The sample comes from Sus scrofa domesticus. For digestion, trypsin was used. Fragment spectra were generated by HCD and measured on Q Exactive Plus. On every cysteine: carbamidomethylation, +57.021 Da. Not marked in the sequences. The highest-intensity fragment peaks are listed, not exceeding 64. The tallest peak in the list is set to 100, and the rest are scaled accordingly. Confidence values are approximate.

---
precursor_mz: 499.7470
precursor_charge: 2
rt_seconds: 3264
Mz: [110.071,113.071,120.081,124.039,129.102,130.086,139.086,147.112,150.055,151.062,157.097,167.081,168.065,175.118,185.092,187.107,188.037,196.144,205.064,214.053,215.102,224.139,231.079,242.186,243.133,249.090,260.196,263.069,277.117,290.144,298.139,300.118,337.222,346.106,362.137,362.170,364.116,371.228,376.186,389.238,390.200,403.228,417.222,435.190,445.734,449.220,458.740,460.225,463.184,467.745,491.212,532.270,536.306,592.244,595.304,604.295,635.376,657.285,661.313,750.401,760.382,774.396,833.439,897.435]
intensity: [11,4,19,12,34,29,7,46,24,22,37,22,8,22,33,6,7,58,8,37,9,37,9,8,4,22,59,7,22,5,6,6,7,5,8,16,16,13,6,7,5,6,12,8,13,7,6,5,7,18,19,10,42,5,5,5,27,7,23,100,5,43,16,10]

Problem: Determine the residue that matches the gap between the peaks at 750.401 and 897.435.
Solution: The difference is 147.034, which corresponds to methionine (M) with oxidation, residue mass 147.035.

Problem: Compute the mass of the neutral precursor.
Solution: Computed: 997.479 Da. Method: (m/z − 1.00728) × 2.

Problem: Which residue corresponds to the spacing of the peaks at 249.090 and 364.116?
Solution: Observed difference: 115.026. Matching residue: aspartate (D). Residue mass: 115.027.

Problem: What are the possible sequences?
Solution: TM(ox)DVFELK - 99%

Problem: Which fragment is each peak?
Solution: y1 +K 147.112, y2 +L 260.196, y3 +E 389.238, y4 +F 536.306, y5 +V 635.376, y6 +D 750.401, y7 +M(ox) 897.435, y7^2+ 449.220, b2 +TM(ox) 249.090, b3 +D 364.116, b4 +V 463.184, y1-H2O 129.102, y1-NH3 130.086, y2-H2O 242.186, y3-H2O 371.228, y7-CH4SO 833.439, y7-CH4SO^2+ 417.222, b2-CH4SO 185.092, b2-H2O 231.079, b3-CH4SO 300.118, b3-H2O 346.106, b5-H2O 592.244, a4 435.190, prec-CH4SO^2+ 467.745, internal M(ox)DV 362.137, internal DVF 362.170, internal VFE 376.186, internal FEL 390.200, internal DVFE 491.212, imm F 120.081

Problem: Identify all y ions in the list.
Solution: y1, y2, y3, y4, y5, y6 and y7.

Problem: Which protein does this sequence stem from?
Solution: Glutamate receptor (A0A480ECV5), residues 373 to 380 (shared; other genes: 9).

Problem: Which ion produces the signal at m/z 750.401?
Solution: m/z 750.401 is assigned as y6, that is, the last 6 residues (DVFELK), charge 1+.